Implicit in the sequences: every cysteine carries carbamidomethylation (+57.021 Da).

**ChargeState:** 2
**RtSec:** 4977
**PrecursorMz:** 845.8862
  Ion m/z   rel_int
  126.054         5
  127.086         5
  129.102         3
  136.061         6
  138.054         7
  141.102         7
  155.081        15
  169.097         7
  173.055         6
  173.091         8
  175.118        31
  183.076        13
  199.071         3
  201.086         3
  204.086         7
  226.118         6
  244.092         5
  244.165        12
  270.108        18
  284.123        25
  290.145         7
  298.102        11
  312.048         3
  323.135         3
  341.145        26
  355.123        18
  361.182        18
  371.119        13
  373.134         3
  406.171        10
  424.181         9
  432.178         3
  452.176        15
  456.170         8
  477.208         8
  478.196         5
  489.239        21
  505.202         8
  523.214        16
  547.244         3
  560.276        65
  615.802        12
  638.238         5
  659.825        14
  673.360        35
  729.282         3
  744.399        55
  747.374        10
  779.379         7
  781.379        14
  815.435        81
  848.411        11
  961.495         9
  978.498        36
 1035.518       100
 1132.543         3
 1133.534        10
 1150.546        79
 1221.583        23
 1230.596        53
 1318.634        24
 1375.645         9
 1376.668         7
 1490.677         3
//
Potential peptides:
#1 EAN[+0.9840]GPADGYAAIAQADR (prob. 0.99)
Chemical formula: C70H107N21O28
Monoisotopic mass: 1689.7594 Da
Matched intensity: 77%
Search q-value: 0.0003
Neutral mass: 1689.758 Da
Residues whose order the peaks leave open: E1-A2
Labelled peaks: 1035.518: y(10); 815.435: y(8); 1150.546: y(11); 560.276: y(5); 744.399: y(7); 978.498: y(9); 673.360: y(6); 175.118: y(1); 341.145: internal-AN[+0.9840]GP; 284.123: internal-PAD; 1318.634: y(13); 1221.583: y(12); 489.239: y(4); 270.108: internal-N[+0.9840]GP; 355.123: b(4)-H2O; 361.182: y(3); 523.214: b(6)-H2O; 452.176: b(5)-H2O; 155.081: internal-GP; 659.825: y(13)^2; 183.076: b(2)-H2O; 298.102: b(3)-H2O; 1375.645: y(14); 173.091: a(2); 290.145: y(2); 141.102: internal-PA-CO; 169.097: internal-PA; 173.055: internal-N[+0.9840]G; 226.118: internal-GPA; 127.086: internal-GP-CO; 638.238: b(7)-H2O; 244.092: internal-AN[+0.9840]G; 1132.543: y(11)-H2O; 201.086: b(2); 1490.677: y(15); 373.134: b(4)

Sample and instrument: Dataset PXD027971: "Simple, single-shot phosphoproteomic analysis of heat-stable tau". The study's record names Macaca mulatta and Rattus norvegicus. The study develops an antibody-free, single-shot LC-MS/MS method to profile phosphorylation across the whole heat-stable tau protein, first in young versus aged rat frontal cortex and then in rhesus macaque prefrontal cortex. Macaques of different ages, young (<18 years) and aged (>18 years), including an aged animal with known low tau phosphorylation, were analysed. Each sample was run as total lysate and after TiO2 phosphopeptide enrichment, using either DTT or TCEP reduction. The sample: material: dorsolateral prefrontal cortex; time: 7 years of age; age group: young; extract: heat-stable fraction, total lysate (unenriched). The digestion used trypsin. Instrument for these spectra: Q Exactive.